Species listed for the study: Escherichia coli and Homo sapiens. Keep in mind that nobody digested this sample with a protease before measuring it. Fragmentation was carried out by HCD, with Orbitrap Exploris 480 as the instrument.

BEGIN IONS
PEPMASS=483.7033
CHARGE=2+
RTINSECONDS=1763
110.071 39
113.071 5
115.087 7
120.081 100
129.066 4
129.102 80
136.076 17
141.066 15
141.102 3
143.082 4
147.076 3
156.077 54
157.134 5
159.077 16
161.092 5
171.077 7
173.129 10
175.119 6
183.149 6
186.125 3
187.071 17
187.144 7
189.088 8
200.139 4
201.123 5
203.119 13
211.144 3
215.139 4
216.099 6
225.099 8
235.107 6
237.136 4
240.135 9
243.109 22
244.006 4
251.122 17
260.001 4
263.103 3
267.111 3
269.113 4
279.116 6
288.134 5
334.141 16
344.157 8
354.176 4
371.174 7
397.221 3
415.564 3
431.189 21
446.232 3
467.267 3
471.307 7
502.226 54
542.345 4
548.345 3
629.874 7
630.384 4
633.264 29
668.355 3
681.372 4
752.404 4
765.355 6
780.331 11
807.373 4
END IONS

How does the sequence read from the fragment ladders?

The precursor ion at m/z 483.7033 carries charge 2+, so its neutral mass is 965.392 Da.

y ions read from the C-terminal end; the starting point is water plus a proton (19.018):
y1 156.077: +137.059 = H
y2 243.109: +87.032 = S
y3 344.157: +101.048 = T
y4 431.189: +87.032 = S
y5 502.226: +71.037 = A
y6 633.264: +131.038 = M
y7 780.331: +147.067 = F
Beyond the last y ion, up to the whole peptide (MH+): 186.07 = a gap consistent with W, or A + D, or E + G

b series, read from the N-terminus, starting from a proton (1.007):
b? 187.071: +186.064 = a gap consistent with W, or A + D, or E + G
b? 334.141: +147.070 = F

Partial sequence: [gap 186.064]FMASTSH.

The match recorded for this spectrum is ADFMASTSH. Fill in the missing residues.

AD weighs 186.064, for the gap of 186.064.
The whole peptide comes to 965.391 Da, against 965.392 measured.

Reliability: near certain, 99%
Identified fragments:
mz,ion
110.071,imm. H
120.081,imm. F
156.077,y1
159.077,a2
161.092,ST-CO internal
171.077,ST-H2O internal
187.071,b2
189.088,ST internal
216.099,y4^2
225.099,y2-H2O
235.107,DF-CO internal
243.109,y2
251.122,FM-CO internal
263.103,DF internal
279.116,FM internal
334.141,b3
344.157,y3
431.189,y4
502.226,y5
633.264,y6
780.331,y7